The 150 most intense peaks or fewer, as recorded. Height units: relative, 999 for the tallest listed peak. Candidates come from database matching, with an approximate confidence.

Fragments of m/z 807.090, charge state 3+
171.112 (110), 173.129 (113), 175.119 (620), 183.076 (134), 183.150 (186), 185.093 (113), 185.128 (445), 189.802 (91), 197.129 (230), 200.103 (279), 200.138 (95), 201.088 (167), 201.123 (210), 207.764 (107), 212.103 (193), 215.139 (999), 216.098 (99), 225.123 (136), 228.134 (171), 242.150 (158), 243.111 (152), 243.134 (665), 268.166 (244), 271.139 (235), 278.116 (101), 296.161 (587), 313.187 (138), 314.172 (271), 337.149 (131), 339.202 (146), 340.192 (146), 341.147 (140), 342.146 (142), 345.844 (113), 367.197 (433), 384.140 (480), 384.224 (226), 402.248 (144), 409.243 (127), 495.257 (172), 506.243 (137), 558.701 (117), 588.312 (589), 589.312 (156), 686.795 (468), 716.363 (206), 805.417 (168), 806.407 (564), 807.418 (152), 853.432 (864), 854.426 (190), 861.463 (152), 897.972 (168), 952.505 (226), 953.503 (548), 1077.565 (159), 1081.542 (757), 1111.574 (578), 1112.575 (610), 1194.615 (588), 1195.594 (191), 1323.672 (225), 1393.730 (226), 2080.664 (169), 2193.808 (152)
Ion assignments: y1 (175.119), y3 (402.248), y5 (588.312), y6 (716.363), y7 (853.432), y8 (952.505), y9 (1081.542), y10 (1194.615), y12 (1393.730), y15^2 (861.463), y17^2 (953.503), b2 (243.134), b3 (314.172), b2-H2O (225.123), b3-H2O (296.161), b4-H2O (367.197), b5-H2O (495.257), a2 (215.139), int LS-CO (173.129), int LA (185.128), int AQ (200.103), int VQ-CO (200.138), int LS (201.123), int SQ (216.098), int VQ (228.134), int QL (242.150), int AAQ (271.139), int AQL (313.187), int LAAQ (384.224), y5 iso1 (589.312)
Likeliest peptide: ELAAQLALSQAQLEVHQGEVQR picked at isotope +1
Estimated confidence: 0.40
Alternative assignments: ELAAQLALSQAQ[Deamidated]LEVHQGEVQR (confidence 0.25); ELAAQLALSQ[Deamidated]AQLEVHQGEVQR (confidence 0.15); ELAAQ[Deamidated]LALSQAQLEVHQGEVQR (confidence 0.10)
Protein's organism: Homo sapiens | Observed mass: 2418.248 Da (M+1 peak)

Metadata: The sample comes from Homo sapiens. Experimental condition: material: colon mucosa biopsy (sigmoid); clinical group: ulcerative colitis (non-inflamed tissue); method: nanoLC C18, Q Exactive Plus, positive DDA, label-free. Proteolytic enzyme: trypsin. Fragment ions were generated by HCD.